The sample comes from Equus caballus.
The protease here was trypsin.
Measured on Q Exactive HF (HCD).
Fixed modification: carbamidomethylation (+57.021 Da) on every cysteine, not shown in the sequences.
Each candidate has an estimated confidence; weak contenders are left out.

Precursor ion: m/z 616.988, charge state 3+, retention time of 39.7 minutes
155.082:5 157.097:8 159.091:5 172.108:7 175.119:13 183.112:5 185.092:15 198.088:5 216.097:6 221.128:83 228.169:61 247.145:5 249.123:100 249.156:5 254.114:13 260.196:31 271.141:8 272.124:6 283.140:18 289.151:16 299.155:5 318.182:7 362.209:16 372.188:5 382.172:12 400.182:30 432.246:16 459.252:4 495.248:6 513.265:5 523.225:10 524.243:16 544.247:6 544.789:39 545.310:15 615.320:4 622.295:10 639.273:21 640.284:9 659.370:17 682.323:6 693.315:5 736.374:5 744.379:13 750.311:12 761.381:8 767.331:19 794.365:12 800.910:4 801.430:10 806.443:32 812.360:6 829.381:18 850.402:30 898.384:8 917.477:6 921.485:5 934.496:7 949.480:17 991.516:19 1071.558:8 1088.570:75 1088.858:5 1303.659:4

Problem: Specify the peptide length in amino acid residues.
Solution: Peptide length = 17 residues.

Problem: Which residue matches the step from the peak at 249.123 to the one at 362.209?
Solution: Measured gap 113.086 versus residue mass 113.084: a match to leucine or isoleucine (L/I).

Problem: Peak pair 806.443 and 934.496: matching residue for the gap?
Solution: Observed 128.053, residue mass 128.059, matched to glutamine (Q).

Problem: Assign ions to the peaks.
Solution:
260.196 y2 +IK
432.246 y4 +GD
659.370 y6 +NL
806.443 y7 +F
934.496 y8 +Q
991.516 y9 +G
1088.570 y10 +P
544.789 y10++
1303.659 y12 +SQ
744.379 y14++ +PS
800.910 y15++ +I
249.123 b2 +TF
362.209 b3 +I
459.252 b4 +P
761.381 b7 +SSQ
917.477 y8-NH3
1071.558 y10-NH3
615.320 b6-H2O
221.128 a2
155.082 int PG
157.097 int PS-CO
185.092 int PS
198.088 int SQ-H2O
216.097 int SQ
254.114 int PSS-H2O
272.124 int PSS
283.140 int QPG
400.182 int PSSQ
544.247 int PGQFN

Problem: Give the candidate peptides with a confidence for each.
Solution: TFIPSSQPGQFNLGDIK (0.99)